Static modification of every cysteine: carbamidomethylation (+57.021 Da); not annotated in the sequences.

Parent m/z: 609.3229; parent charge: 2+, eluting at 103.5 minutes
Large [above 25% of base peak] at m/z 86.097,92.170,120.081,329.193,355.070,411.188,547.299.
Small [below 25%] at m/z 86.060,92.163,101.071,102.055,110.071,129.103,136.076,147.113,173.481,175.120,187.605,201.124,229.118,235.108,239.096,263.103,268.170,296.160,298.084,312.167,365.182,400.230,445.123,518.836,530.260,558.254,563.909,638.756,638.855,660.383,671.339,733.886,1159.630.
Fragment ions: immonium L/I (86.10); immonium Q (101.07); immonium F (120.08); y1 (175.12); LD-CO internal (201.12); LD internal (229.12); DF-CO internal (235.11); DF internal (263.10); b3 (296.16); y3-NH3 (312.17); y3 (329.19); y4 (400.23); b4 (411.19); a5 (530.26); y5 (547.30); b5 (558.25); y6 (660.38); b6 (671.34)
Assignment: (pyro)-QALDFIFAPGR
Conf.: 99%
PTMs: cyclisation to pyroglutamate on the N-terminus
Theoretical neutral mass: 1216.6241 Da
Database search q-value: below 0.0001
Organism: Mus musculus
Observed mass: 1216.631 Da
Order taken from the database: Q1-L3, P9-G10

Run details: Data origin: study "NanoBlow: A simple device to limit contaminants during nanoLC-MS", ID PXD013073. Origin (species): Mus musculus. Sample details: material: brain tryptic digest; dose: 100 ng peptide injected. Protein digestion was performed with trypsin. The mass spectrometer used was Q Exactive, with HCD as the fragmentation method.